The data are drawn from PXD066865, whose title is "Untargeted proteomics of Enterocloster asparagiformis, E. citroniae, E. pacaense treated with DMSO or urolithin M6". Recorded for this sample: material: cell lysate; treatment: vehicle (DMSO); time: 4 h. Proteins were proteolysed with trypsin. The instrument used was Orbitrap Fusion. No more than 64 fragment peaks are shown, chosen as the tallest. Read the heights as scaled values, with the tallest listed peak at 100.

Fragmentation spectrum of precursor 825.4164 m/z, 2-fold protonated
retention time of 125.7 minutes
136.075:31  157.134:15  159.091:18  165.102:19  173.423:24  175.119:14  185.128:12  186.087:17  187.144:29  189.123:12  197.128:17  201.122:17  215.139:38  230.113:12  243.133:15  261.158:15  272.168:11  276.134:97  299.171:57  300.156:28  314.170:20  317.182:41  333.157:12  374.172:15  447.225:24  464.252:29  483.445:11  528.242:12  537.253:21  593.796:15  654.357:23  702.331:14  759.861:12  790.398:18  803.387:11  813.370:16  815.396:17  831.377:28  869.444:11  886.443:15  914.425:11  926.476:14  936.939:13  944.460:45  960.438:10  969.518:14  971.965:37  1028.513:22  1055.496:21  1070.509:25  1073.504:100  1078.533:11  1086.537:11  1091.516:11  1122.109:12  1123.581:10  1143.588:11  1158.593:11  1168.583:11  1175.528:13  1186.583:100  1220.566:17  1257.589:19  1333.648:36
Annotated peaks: 189.12: y2, 317.18: y3, 464.25: y4, 215.14: b2, 702.33: b6, 831.38: b7, 944.46: b8, 1073.50: b9, 537.25: b9^2, 1186.58: b10, 593.80: b10^2, 1333.65: b11, 759.86: b13^2, 299.17: y3-18, 300.16: y3-17, 447.23: y4-17, 197.13: b2-18, 813.37: b7-18, 1055.50: b9-18, 528.24: b9-18^2, 1168.58: b10-18, 187.14: a2, 1158.59: a10, 186.09: internal QG, 243.13: internal EI, 261.16: internal IF, 276.13: internal FQ, 333.16: internal FQG
Peptide call: LTEDS[Formyl]KEIEIFQGL (0.75)
Observed mass: 1648.818 Da